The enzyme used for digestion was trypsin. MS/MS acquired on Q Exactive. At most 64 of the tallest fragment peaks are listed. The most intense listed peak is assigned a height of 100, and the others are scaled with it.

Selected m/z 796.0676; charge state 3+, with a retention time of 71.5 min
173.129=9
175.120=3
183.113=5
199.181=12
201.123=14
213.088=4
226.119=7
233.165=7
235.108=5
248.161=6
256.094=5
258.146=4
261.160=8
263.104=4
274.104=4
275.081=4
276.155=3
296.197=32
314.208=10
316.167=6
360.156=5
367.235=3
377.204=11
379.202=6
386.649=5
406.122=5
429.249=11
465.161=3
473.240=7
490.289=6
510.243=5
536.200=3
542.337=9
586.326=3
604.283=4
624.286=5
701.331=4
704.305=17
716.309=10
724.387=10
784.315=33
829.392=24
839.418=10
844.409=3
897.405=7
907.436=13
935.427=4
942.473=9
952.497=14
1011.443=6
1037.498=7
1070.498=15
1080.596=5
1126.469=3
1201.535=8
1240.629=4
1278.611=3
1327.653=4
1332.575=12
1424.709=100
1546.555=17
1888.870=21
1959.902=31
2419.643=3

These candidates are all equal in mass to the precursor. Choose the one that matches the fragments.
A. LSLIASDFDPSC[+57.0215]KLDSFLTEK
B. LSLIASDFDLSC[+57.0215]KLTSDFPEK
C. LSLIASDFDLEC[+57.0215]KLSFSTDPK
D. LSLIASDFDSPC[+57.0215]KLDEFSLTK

A, i.e. LSLIASDFDPSC[+57.0215]KLDSFLTEK. Matched fragment ions of the b and y series: 14 for A, 6 for B, 5 for C and 11 for D.

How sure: 99%
Peak labels: 173.13 is a2 | 183.11 is b2-H2O | 201.12 is b2 | 213.09 is internal-DP | 233.17 is internal-FL-CO | 235.11 is internal-SF | 256.09 is internal-ASD-H2O | 258.15 is y2-H2O | 261.16 is internal-FL | 263.10 is internal-DF | 274.10 is internal-ASD | 276.16 is y2 | 296.20 is b3-H2O | 314.21 is b3 | 360.16 is internal-FDP | 377.20 is y3 | 465.16 is internal-SDFD | 490.29 is y4 | 701.33 is internal-PSC[+57.0215]KLD | 724.39 is y6 | 839.42 is y7 | 952.50 is y8 | 1080.60 is y9 | 1240.63 is y10 | 1327.65 is y11 | 1424.71 is y12 | 1888.87 is y16 | 1959.90 is y17